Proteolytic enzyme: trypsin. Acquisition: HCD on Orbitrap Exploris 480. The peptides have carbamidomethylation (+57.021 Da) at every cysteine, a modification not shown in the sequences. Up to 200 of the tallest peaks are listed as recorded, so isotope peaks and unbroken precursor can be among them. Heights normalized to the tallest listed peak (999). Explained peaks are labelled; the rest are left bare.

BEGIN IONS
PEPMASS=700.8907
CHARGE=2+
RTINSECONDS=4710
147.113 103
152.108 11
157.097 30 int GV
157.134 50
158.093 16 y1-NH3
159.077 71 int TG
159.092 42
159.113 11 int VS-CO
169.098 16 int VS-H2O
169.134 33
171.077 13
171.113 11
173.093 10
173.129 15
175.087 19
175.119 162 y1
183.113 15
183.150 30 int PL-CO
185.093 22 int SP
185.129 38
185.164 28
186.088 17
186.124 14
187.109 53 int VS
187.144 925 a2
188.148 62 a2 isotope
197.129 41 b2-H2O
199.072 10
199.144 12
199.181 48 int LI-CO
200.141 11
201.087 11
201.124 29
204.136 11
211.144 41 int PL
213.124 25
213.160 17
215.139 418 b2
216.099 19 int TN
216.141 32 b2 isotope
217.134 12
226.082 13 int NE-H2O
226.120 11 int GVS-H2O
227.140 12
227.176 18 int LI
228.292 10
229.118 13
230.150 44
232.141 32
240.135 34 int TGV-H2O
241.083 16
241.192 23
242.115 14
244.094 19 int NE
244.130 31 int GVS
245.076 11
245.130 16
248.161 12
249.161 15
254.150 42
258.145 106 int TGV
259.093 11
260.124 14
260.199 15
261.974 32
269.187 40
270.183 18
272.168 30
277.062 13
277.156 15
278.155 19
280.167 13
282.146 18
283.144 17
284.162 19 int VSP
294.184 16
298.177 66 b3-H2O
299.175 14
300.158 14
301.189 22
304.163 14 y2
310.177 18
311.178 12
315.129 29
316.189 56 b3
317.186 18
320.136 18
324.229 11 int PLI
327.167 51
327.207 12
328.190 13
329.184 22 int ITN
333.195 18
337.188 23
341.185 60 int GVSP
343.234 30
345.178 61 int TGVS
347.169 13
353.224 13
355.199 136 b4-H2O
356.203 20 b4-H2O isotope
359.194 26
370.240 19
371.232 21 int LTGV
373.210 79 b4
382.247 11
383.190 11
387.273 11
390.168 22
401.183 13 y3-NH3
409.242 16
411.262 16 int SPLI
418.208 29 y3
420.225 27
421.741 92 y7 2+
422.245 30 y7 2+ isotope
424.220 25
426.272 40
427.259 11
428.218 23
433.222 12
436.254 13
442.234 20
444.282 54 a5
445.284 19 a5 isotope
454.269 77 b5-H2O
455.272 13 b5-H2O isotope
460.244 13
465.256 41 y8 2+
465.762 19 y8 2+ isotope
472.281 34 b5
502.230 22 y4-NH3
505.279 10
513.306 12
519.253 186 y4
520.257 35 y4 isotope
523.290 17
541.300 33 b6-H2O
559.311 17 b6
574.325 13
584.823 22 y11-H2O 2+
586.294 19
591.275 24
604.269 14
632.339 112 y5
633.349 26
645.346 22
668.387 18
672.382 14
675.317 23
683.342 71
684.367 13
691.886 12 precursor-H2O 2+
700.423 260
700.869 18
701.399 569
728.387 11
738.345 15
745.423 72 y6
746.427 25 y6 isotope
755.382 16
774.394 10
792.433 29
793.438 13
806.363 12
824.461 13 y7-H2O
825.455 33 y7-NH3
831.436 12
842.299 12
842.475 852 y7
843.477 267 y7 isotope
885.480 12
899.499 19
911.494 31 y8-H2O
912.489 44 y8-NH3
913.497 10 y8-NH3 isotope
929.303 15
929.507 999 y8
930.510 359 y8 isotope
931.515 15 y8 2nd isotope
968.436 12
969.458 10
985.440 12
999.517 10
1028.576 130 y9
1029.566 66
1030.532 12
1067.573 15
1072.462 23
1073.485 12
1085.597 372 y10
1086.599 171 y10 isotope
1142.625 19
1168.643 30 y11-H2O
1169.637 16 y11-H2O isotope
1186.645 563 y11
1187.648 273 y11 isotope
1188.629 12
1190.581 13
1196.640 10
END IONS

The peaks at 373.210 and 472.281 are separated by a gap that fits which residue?
They sit 99.071 apart, and that matches valine (V) (residue mass 99.068).

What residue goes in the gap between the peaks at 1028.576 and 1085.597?
Subtraction gives 57.021, which matches the residue mass of glycine (G) (57.021).

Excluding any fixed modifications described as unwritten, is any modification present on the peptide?
No, none to report.

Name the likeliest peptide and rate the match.
TLTGVSPLITNER (99%)

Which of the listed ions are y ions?
y1, y2, y3, y4, y5, y6, y7, y8, y9, y10 and y11.

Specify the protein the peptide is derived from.
CHK kinase-like domain-containing protein (101744771, A0A8R2DNN7), residues 16 to 28.